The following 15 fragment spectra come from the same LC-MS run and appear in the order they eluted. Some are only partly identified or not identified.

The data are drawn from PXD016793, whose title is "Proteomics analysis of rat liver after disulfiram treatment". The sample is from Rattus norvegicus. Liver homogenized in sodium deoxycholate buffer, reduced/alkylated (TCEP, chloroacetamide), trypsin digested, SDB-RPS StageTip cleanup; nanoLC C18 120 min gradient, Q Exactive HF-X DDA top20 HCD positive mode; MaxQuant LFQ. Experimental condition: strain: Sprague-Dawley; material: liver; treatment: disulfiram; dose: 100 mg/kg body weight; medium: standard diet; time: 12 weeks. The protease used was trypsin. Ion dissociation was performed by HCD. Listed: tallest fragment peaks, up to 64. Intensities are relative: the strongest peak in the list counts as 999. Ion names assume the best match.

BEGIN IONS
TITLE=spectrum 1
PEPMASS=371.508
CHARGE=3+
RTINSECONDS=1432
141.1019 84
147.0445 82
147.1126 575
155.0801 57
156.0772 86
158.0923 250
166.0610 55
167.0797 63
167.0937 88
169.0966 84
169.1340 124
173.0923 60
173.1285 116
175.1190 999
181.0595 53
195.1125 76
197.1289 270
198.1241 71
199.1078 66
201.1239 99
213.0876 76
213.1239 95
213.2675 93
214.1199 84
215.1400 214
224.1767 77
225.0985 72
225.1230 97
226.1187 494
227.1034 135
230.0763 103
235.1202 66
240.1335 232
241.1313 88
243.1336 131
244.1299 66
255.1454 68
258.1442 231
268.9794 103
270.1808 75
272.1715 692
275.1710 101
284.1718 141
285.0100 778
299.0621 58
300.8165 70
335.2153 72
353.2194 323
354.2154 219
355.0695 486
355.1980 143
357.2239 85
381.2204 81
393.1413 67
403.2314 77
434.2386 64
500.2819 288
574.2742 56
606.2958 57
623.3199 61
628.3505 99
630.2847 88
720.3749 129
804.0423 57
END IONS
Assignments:
  147.1126 y1
  284.1718 y2
  381.2204 y3
  393.1413 b4
  606.2958 y5-NH3
  623.3199 y5
  720.3749 y6
Top hit: YGGDPQNPHK
Estimated probability: 0.65
Alternative assignments: other (0.35)

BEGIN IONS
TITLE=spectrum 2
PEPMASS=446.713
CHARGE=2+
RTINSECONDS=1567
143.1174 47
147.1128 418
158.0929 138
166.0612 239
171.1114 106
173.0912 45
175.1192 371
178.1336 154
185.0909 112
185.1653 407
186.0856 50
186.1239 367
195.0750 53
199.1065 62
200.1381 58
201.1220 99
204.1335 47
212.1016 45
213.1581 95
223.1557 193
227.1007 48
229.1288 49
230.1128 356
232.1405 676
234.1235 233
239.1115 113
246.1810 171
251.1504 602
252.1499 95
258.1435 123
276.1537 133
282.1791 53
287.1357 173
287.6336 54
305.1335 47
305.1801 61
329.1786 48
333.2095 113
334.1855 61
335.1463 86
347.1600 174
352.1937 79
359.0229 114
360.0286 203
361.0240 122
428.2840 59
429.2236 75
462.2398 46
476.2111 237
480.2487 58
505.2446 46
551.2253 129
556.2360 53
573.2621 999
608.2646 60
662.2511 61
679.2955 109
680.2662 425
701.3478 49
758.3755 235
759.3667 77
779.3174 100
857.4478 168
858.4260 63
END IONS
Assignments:
  158.0929 y1-NH3
  175.1192 y1
  185.1653 a2
  213.1581 b2
  335.1463 y2
  551.2253 y4
  662.2511 y5-H2O
  680.2662 y5
Top hit: LVESEC[Carbamidomethyl]R
Estimated probability: 0.55
Alternative assignments: other (0.45)

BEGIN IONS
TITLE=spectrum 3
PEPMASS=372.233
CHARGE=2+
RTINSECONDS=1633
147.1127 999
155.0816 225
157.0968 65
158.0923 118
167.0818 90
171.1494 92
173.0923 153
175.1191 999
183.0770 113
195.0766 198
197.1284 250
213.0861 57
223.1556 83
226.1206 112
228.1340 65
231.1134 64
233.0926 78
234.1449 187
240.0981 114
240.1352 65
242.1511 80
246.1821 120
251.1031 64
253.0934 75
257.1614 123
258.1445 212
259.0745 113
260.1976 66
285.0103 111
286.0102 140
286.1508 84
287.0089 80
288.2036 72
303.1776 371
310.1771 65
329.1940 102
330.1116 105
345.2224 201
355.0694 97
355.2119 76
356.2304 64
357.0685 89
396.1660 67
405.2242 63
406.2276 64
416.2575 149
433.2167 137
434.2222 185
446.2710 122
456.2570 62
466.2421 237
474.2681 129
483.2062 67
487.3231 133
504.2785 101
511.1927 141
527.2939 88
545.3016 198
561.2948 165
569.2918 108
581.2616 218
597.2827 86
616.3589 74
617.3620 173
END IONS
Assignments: no ion series assigned
Top hit: no confident match

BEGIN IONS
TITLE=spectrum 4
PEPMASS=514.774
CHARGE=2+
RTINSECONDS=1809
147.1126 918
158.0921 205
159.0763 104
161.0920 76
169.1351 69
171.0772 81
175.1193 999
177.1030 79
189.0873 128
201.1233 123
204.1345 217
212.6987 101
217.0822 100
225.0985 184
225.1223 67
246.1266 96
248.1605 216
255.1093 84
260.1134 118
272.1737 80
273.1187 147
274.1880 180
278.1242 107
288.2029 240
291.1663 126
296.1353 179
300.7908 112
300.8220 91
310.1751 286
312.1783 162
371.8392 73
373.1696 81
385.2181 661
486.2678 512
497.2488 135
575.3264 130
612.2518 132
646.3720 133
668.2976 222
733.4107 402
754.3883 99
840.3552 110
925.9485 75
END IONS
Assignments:
  147.1126 y1
  159.0763 b2
  248.1605 y2
  278.1242 b3-H2O
  296.1353 b3
  373.1696 internal SAVD
  646.3720 y6
  668.2976 b7
  733.4107 y7
Top hit: ASHSAVDITK
Estimated probability: 0.85
Alternative assignments: other (0.15)

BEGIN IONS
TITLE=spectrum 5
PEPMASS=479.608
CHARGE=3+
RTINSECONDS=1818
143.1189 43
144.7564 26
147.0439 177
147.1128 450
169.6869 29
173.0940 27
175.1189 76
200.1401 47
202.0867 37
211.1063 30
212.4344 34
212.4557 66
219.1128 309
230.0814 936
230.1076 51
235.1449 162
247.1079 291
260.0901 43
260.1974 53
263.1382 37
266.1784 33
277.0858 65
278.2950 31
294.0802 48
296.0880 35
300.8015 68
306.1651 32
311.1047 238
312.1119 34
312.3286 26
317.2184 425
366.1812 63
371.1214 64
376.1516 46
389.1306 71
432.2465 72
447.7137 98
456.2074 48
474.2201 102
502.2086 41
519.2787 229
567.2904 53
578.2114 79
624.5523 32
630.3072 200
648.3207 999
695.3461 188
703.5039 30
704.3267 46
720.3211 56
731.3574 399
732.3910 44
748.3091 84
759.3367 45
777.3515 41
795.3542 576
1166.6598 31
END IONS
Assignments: no ion series assigned
Top hit: unassigned
Several fragments fit a peptide of similar m/z: YM[Oxidation]ESDGIK [z=2] - y1 147.1128, y2 260.1974, b2 311.1047, y3 317.2184, y4 432.2465, y5 519.2787, y6 648.3207, y7 795.3542

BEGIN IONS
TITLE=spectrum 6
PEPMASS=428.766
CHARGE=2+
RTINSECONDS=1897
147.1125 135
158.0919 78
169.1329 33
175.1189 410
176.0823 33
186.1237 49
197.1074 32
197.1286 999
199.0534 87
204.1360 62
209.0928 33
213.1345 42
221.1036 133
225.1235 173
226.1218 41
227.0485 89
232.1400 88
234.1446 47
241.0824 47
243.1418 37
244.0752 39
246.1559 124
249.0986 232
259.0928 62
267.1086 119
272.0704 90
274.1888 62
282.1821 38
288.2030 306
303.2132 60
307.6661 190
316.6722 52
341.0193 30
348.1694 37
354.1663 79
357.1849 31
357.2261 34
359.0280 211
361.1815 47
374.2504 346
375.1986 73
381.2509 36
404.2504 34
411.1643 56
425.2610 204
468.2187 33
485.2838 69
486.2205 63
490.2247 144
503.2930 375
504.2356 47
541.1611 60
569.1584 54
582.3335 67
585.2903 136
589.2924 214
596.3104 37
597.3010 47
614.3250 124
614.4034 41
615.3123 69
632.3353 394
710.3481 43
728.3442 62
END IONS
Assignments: no ion series assigned
Top hit: unassigned

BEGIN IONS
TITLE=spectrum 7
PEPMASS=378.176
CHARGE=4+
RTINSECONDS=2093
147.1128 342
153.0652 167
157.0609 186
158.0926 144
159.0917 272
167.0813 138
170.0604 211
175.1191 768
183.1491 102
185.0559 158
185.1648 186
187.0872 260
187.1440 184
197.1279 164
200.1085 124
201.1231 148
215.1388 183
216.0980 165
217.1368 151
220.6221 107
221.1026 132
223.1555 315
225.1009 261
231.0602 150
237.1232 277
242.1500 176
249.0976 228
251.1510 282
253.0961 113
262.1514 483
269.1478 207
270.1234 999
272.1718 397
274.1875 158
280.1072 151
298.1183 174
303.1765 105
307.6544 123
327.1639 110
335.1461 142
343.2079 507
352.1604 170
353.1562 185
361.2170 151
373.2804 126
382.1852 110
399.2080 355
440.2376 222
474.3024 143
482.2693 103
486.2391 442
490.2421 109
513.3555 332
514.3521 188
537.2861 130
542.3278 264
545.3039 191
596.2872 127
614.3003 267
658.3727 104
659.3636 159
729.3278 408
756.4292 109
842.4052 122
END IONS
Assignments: no ion series assigned
Top hit: not identified

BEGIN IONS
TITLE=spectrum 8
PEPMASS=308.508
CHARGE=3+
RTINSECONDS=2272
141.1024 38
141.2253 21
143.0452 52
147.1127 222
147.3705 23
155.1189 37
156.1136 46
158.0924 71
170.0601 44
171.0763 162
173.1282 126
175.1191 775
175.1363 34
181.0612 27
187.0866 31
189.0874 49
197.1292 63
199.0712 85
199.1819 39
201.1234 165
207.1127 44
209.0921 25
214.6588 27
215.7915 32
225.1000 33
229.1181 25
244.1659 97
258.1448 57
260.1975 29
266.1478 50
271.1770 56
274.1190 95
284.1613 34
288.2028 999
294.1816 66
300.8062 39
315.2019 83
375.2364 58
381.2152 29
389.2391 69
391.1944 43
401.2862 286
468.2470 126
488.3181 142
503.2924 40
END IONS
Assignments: no ion series assigned
Top hit: unidentified

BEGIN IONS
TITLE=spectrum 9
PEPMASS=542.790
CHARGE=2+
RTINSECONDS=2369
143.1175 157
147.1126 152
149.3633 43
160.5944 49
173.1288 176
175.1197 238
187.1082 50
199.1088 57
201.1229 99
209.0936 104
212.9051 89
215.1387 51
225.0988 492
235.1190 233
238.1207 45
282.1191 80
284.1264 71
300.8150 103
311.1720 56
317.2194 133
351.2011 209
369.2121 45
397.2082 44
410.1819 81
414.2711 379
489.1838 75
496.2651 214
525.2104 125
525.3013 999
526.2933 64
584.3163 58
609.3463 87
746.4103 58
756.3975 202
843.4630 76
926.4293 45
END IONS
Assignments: no ion series assigned
Top hit: no confident match

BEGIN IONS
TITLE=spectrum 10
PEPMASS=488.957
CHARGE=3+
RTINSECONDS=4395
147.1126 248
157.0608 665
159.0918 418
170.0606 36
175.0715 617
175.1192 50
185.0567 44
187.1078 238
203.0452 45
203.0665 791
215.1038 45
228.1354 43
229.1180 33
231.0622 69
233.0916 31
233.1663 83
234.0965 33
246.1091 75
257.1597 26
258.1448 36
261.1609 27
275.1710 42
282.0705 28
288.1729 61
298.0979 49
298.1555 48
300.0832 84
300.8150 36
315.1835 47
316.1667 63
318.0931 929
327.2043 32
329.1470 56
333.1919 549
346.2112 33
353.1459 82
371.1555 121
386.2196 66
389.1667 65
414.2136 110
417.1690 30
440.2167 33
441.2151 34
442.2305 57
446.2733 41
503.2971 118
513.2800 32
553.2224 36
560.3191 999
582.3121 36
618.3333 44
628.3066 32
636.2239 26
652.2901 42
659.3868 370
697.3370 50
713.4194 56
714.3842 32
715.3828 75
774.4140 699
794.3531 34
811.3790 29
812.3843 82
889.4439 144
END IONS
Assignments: no ion series assigned
Top hit: no confident match
Several fragments fit a peptide of similar m/z: SDDVGGLWK [z=2] - y1 147.1126, b2 203.0665, b3 318.0931, y2 333.1919, y3 446.2733, y4 503.2971, y5 560.3191, y6 659.3868, y7 774.4140, y8 889.4439

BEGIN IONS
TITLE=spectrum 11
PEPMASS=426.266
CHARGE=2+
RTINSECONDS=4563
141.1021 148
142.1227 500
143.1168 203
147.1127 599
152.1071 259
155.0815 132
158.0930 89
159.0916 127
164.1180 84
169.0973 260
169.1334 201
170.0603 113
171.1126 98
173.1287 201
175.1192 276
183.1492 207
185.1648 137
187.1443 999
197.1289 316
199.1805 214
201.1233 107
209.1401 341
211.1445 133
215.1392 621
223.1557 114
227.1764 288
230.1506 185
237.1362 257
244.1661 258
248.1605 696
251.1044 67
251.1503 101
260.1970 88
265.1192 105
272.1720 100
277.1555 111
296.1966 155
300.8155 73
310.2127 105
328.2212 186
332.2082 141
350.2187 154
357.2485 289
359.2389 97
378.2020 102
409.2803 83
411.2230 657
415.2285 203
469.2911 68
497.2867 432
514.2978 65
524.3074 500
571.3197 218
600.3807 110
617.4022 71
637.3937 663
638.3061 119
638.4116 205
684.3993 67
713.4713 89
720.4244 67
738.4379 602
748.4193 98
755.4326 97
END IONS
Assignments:
  147.1127 y1
  187.1443 a2
  197.1289 b2-H2O
  199.1805 internal IL-CO
  215.1392 b2
  227.1764 internal IL
  230.1506 y2-H2O
  248.1605 y2
  265.1192 internal YT
  277.1555 internal LY
  310.2127 b3-H2O
  328.2212 b3
  378.2020 internal LYT
  411.2230 y3
  524.3074 y4
  637.3937 y5
  720.4244 y6-H2O
  738.4379 y6
Top hit: LTILYTK
Estimated probability: 0.95

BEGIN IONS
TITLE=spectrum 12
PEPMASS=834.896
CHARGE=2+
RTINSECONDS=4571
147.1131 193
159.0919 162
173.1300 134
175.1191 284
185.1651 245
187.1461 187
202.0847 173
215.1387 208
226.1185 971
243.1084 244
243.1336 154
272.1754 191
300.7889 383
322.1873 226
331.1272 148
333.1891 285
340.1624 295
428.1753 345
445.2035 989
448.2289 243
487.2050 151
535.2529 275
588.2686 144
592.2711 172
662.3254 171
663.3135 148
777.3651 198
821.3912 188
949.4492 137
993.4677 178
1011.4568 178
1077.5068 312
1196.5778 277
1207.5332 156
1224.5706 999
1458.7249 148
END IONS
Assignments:
  331.1272 y3-NH3
  340.1624 internal PQN
  428.1753 y4-NH3
  445.2035 y4
  448.2289 b4
  592.2711 y5
  821.3912 b7
  949.4492 b8
  1077.5068 b9
  1196.5778 a10
  1224.5706 b10
Top hit: VNPHPEFQQFPQNS
Estimated probability: 0.90

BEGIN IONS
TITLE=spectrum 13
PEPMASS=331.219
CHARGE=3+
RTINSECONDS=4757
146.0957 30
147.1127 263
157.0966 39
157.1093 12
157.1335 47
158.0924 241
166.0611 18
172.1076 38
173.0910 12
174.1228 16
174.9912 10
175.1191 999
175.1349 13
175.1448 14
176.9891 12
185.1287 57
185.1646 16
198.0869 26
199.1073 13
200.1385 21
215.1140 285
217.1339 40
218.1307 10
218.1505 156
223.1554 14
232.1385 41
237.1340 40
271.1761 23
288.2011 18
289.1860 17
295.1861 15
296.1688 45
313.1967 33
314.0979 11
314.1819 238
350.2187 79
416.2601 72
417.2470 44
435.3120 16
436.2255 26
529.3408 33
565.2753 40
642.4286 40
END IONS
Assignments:
  157.1093 y1-H2O
  157.1335 internal AL-CO
  158.0924 y1-NH3
  175.1191 y1
  185.1287 internal AL
  185.1646 a2
  237.1340 internal VH
  271.1761 y2-NH3
  288.2011 y2
  350.2187 b3
  416.2601 y4
  529.3408 y5
  642.4286 y6
Top hit: LVHIIGALR
Estimated probability: 0.80
Alternative assignments: other (0.20)

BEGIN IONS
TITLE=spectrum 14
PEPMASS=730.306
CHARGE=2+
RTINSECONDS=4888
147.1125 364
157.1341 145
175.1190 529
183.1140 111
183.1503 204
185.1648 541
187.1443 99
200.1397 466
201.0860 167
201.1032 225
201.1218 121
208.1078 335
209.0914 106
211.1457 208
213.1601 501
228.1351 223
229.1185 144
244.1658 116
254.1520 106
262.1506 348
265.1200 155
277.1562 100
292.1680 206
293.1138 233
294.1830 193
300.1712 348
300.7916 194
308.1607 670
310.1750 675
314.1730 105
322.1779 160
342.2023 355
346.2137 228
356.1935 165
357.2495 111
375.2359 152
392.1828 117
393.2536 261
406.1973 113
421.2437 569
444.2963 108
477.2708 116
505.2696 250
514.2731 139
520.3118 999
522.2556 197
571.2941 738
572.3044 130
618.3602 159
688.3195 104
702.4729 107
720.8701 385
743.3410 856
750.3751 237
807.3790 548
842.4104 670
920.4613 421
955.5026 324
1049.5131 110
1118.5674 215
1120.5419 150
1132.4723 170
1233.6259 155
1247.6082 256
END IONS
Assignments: no ion series assigned
Top hit: unidentified

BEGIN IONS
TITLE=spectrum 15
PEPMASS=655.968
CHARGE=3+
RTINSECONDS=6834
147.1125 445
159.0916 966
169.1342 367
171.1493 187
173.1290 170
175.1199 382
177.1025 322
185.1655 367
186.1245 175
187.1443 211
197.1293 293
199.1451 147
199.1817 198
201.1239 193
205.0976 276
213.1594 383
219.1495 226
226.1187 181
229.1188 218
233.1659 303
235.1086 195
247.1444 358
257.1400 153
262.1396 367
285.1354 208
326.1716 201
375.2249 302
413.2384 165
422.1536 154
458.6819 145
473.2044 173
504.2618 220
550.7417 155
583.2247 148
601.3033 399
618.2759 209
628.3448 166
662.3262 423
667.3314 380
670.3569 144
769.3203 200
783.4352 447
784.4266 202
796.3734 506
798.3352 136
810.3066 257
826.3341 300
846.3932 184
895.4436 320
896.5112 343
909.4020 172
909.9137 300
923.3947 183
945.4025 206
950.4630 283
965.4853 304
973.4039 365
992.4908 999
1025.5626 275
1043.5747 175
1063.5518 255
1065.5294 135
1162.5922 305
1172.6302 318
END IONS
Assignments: no ion series assigned
Top hit: none found